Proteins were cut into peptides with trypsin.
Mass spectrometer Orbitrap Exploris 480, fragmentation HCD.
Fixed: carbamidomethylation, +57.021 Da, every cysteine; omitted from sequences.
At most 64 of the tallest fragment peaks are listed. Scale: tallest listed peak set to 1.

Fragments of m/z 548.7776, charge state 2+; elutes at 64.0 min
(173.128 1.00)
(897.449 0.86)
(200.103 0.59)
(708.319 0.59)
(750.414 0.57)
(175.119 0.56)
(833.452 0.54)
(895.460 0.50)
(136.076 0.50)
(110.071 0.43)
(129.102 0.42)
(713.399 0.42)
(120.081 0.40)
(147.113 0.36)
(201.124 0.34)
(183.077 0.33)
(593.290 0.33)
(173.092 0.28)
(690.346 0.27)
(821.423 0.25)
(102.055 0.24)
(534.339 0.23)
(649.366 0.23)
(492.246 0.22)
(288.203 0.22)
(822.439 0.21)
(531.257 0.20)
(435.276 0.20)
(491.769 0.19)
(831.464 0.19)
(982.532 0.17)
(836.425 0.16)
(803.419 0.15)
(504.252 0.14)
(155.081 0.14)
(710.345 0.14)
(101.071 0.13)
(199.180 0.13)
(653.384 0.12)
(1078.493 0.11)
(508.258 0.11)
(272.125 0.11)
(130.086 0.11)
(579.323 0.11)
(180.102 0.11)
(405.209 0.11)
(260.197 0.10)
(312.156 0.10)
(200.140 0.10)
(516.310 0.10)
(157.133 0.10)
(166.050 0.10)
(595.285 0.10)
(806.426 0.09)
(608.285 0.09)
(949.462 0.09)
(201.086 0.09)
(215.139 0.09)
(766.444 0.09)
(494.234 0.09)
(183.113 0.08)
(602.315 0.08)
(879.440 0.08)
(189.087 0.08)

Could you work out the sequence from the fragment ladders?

Neutral mass 1095.541 Da (precursor m/z 548.7776, 2+).

y series (read from the C-terminus; start 19.018, water plus a proton):
y1 175.119: +156.101 = R
y2 288.203: +113.084 = L/I
y3 435.276: +147.073 = F
y4 534.339: +99.063 = V
y5 649.366: +115.027 = D
y6 750.414: +101.048 = T
y7 897.449: +147.035 = M(+15.99)
Delta mass, final y ion to intact peptide (MH+): 199.10 = perhaps A + Q (order unknown)

These steps get as far as <gap 199.10>M(ox)TDVFLR, leaving the gaps open. Mass does not tell L from I, so L stands for either.

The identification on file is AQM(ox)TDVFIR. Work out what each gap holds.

Gap 199.10 -> AQ (199.096)
Total: 1095.538 Da calculated, 1095.541 Da from the precursor.

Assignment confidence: high
Annotation:
175.12 → y1
288.20 → y2
435.28 → y3
534.34 → y4
649.37 → y5
750.41 → y6
897.45 → y7
200.10 → b2
833.45 → y7-CH4SO
879.44 → y7-H2O
504.25 → y8-H2O++
183.08 → b2-NH3
101.07 → imm(Q)
120.08 → imm(F)